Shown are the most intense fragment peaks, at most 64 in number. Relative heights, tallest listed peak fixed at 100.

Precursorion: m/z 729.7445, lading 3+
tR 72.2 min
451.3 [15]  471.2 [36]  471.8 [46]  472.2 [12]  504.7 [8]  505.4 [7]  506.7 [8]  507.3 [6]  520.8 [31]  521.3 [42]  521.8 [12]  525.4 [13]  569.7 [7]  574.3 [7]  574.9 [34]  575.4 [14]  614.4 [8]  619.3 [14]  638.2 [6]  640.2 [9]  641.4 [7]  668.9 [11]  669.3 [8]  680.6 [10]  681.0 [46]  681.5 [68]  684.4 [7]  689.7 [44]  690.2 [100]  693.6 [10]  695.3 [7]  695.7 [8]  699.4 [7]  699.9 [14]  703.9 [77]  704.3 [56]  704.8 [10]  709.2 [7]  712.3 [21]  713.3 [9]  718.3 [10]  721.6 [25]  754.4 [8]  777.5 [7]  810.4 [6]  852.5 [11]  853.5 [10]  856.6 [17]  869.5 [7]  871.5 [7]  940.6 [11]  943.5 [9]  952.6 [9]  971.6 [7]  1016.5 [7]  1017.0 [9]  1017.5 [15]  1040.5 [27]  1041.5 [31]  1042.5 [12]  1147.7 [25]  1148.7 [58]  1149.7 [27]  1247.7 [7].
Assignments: y(5) at 525.4, y(6) +D at 640.2, y(8) +VL at 852.5, y(11) +PVV at 1147.7, y(11)(2+) at 574.3, b(3) +[TMTpro]-HLE at 684.4, b(5)(2+) +EQ at 471.2, b(6) +V at 1040.5, b(6)(2+) at 520.8, b(8)(2+) +PV at 619.3, b(10)(2+) +VV at 718.3, y(5)-H2O at 507.3, b(10)-H2O(2+) at 709.2
Match: [TMTpro]-HLEEQVPVVVLDVGHGR
Est. probability: 0.90
Other contenders: nothing close
Modified residues: a TMTpro tag on the N-terminus; Molecular formula: C91[13C]7H160N26[15N]2O28; Intensity explained: 17%; Source protein: Ferrichrome ABC transporter (KY5_7835, A0A291QN08); Protein's organism: Streptomyces formicae; Precursor neutral mass: 2186.212 Da; Residues the ladder does not order: H1-E3, E4-Q5, P7-V8, V13-R17

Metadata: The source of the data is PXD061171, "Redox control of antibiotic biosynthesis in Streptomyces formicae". The specimen is from Streptomyces formicae. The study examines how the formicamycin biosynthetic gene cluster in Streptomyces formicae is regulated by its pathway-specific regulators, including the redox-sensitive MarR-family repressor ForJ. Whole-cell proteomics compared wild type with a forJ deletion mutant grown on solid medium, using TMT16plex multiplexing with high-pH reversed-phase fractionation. Recorded for this sample: material: whole-cell biomass; medium: SFM agar; time: 5 days growth. The sample was digested using trypsin. Acquisition details: instrument Orbitrap Eclipse, fragmentation CID. Fragment masses are of low resolution, good to about 0.5 m/z.